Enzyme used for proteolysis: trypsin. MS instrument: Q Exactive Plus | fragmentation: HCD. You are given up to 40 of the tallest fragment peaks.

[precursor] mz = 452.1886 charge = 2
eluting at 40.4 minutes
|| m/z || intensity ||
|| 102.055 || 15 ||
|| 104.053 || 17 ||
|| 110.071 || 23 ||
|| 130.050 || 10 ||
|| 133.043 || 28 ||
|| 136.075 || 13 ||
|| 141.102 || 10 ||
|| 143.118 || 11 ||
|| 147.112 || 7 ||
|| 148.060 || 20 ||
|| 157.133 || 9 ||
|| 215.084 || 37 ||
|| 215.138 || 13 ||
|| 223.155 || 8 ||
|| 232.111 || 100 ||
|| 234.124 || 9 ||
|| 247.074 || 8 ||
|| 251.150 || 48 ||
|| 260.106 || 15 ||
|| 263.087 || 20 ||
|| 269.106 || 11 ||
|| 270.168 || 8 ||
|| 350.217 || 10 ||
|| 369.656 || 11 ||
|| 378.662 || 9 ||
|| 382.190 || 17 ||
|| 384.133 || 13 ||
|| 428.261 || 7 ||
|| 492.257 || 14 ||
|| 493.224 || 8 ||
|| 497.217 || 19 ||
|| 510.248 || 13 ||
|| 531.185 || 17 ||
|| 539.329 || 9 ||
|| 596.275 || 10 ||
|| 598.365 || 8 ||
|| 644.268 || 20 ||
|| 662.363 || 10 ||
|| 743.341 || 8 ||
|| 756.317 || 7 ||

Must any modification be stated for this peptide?
Yes, carbamidomethylation on C1.

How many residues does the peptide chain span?
Number of residues: 7.

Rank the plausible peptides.
C(cam)VLHMDE
Assignment confidence: very high
Not ruled out: none

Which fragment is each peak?
102.055 -> immonium E, 104.053 -> immonium M, 110.071 -> immonium H, 130.050 -> y1-H2O, 133.043 -> a1, 148.060 -> y1, 223.155 -> internal-LH-CO, 232.111 -> a2, 247.074 -> internal-MD, 251.150 -> internal-LH, 260.106 -> b2, 263.087 -> y2, 269.106 -> internal-HM, 350.217 -> internal-VLH, 369.656 -> b6-H2O²⁺, 378.662 -> b6²⁺, 382.190 -> internal-LHM, 384.133 -> internal-HMD, 497.217 -> internal-LHMD, 510.248 -> b4, 531.185 -> y4, 644.268 -> y5, 743.341 -> y6, 756.317 -> b6

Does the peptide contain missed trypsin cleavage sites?
Zero missed sites.

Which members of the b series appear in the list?
b2, b4 and b6.